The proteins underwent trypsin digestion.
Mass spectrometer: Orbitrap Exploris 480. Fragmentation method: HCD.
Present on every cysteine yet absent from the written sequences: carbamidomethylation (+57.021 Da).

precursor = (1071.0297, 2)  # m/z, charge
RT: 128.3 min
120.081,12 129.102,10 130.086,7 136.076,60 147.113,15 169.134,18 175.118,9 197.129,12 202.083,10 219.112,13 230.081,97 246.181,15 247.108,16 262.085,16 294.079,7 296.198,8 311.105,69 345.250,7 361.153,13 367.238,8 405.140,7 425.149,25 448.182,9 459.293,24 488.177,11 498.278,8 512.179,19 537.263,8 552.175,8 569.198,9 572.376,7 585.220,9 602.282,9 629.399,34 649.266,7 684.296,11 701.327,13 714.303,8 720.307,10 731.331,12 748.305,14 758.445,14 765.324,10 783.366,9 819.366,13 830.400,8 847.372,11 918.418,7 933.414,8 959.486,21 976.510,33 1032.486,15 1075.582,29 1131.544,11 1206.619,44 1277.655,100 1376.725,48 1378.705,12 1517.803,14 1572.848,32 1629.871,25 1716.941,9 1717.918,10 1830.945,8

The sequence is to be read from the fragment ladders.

Since the precursor at m/z 1071.0297 has charge 2+, its neutral mass is 2140.045 Da.

y ladder (C-terminus first), start = water + proton (19.018):
y1 147.113: +128.095 = K
y2 246.181: +99.068 = V
y3 345.250: +99.069 = V
y4 459.293: +114.043 = N
y5 572.376: +113.083 = L/I
y6 629.399: +57.023 = G
y7 758.445: +129.046 = E
y? 976.510: +218.065 = maybe A + M(+15.99), or M + S; order not shown
y? 1075.582: +99.072 = V
y? 1206.619: +131.037 = M
y? 1277.655: +71.036 = A
y? 1376.725: +99.070 = V
y? 1572.848: +196.123 = maybe P + V; order not shown
y? 1629.871: +57.023 = G
y? 1830.945: +201.074 = maybe N + S; order not shown
Gap between the last y ion and the whole peptide (MH+): 310.11 = maybe M(+15.99) + Y; order not shown

Stepping through the b ions from the N-terminus, beginning from a proton (1.007):
b2 311.105: +310.098 = maybe M(+15.99) + Y; order not shown
b3 425.149: +114.044 = N
b4 512.179: +87.030 = S
b5 569.198: +57.019 = G
b7 765.324: +196.126 = maybe P + V; order not shown

These singly charged ions give only part of the sequence: (310.098 Da)NSG(196.126 Da)VAMV(218.065 Da)EGLNVVK. I and L are not distinguished.

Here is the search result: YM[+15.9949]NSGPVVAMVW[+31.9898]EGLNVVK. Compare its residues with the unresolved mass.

The gap of 310.098 is YM[+15.9949], calculated 310.099.
The gap of 196.126 is PV, calculated 196.121.
The gap of 218.065 is W[+31.9898], calculated 218.069.
Whole peptide: calculated 2140.033 Da, measured 2140.045.

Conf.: good, 90%
Peaks accounted for: 147.113 y1+, 246.181 y2+, 345.250 y3+, 459.293 y4+, 572.376 y5+, 629.399 y6+, 758.445 y7+, 976.510 y8+, 1075.582 y9+, 1206.619 y10+, 1277.655 y11+, 1376.725 y12+, 1572.848 y14+, 1629.871 y15+, 1830.945 y17+, 311.105 b2+, 425.149 b3+, 512.179 b4+, 569.198 b5+, 765.324 b7+, 129.102 y1-H2O+, 130.086 y1-NH3+, 959.486 y8-NH3+, 247.108 b2-CH4SO+, 361.153 b3-CH4SO+, 448.182 b4-CH4SO+, 552.175 b5-NH3+, 701.327 b7-CH4SO+, 847.372 b8-NH3+, 169.134 int PV-CO, 197.129 int PV, 202.083 int NS, 262.085 int M[+15.9949]N, 296.198 int PVV, 405.140 int W[+31.9898]EG, 498.278 int PVVAM, 136.076 Imm-Y